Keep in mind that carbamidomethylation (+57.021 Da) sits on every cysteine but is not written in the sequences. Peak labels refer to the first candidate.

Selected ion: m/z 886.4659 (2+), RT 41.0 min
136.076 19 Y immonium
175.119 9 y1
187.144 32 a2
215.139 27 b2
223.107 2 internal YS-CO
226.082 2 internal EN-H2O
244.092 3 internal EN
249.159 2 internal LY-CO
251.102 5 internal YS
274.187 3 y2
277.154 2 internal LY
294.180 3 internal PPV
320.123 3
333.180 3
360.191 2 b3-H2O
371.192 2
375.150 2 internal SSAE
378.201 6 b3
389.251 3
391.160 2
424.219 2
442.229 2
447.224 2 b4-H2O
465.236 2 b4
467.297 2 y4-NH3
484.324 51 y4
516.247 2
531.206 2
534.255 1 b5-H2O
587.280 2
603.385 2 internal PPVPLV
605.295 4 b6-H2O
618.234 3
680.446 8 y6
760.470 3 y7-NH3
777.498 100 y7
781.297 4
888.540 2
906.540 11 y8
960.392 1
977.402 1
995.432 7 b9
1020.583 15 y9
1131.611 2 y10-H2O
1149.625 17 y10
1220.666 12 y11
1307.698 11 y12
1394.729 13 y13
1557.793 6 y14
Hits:
  TLYSSAENEPPVPLVR: very high
Share of listed intensity explained: 91%
Bond coverage: 12 of 15
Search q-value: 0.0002
Taxon: Bos taurus
Order not fixed by the main ion series: T1-L2, P11-V12, P13-L14

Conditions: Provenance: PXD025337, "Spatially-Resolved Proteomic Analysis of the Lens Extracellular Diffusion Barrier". The sample was obtained from Bos taurus. Sample details: material: lens cortex (laser capture microdissected). Enzymatic digestion was performed using trypsin. Tandem mass spectra were obtained on Q Exactive Plus by means of HCD fragmentation.